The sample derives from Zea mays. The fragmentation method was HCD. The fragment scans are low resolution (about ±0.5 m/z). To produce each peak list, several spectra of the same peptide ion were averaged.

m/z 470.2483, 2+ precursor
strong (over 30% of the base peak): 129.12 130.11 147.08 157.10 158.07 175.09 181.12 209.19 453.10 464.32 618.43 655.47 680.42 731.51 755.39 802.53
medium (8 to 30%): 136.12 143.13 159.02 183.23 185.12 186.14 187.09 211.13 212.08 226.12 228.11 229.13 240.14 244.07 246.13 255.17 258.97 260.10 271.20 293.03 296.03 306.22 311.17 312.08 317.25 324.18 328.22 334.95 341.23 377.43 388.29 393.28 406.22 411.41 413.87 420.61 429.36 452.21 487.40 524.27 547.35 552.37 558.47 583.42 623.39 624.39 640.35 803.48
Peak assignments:
mz,ion
129.12,y1-H2O
147.08,y1
209.19,b2
680.42,b7
731.51,y7
802.53,y8
181.12,a2
388.29,y4
552.37,b5
623.39,b6
487.40,y5
324.18,b3
317.25,y3
306.22,b3-H2O
803.48,y8+i
ID: HADEVAGLK
Match confidence: confident, 99%
PTMs: none
Elemental formula: C40H66N12O14
Cleavages seen: 8 of 8